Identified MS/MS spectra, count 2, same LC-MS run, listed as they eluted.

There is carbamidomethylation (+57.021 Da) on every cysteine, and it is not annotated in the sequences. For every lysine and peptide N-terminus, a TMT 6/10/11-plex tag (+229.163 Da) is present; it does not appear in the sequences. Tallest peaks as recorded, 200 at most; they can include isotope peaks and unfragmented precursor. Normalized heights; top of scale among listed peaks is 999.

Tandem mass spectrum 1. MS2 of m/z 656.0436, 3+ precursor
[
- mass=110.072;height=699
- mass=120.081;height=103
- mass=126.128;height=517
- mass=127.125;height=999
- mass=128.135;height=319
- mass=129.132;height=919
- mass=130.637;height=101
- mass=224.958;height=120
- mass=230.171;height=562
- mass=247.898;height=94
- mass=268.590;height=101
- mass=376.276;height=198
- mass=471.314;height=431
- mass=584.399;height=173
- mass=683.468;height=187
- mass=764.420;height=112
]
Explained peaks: y_1 = 376.28 | y_5 = 764.42 | b_3 = 471.31 | b_4 = 584.40 | b_5 = 683.47 | H immonium = 110.07 | cleaved tag = 230.17 | reporter = 126.13 | reporter = 127.13 | reporter = 128.14 | reporter = 129.13
Possible sequences:
- LGALVPDGIHDMAAK (90%)
Monoisotopic mass: 1965.1123 Da | Mass error: -1.7 ppm | Explained intensity: 91% | From protein: Dynein axonemal heavy chain 5 (dnah5l, A0A8M1RI45) | Order taken from the database: L1-A3, P6-H10, D11-A14

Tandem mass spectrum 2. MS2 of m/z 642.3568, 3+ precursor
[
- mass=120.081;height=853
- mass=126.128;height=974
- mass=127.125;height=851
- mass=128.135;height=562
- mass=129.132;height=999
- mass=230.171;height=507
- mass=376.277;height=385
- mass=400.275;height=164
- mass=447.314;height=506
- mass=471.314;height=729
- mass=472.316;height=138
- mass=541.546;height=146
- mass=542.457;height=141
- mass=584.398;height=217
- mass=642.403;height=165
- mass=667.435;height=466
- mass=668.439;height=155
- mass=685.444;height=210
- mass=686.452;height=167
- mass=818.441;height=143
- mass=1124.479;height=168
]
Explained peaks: y_1 = 376.28 | y_2 = 447.31 | b_2 = 400.28 | b_3 = 471.31 | b_4 = 584.40 | b_5 = 685.44 | b_5-H2O = 667.44 | F immonium = 120.08 | cleaved tag = 230.17 | reporter = 126.13 | reporter = 127.13 | reporter = 128.14 | reporter = 129.13 | b_3 M+1 = 472.32 | b_5-H2O M+1 = 668.44 | b_5 M+1 = 686.45
Possible sequences:
- GLAITFVSDETDAK (90%)
Monoisotopic mass: 1924.0559 Da | Mass error: -3.8 ppm | Explained intensity: 91% | From protein: RNA helicase (ddx39ab, Q803W0) | Order taken from the database: G1-L2, F6-D12

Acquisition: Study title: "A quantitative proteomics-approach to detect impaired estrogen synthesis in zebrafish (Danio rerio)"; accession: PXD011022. The specimen is from Danio rerio. Recorded for this sample: material: testis; time: 21 days exposure. For digestion, trypsin was used. These spectra were measured on Q Exactive.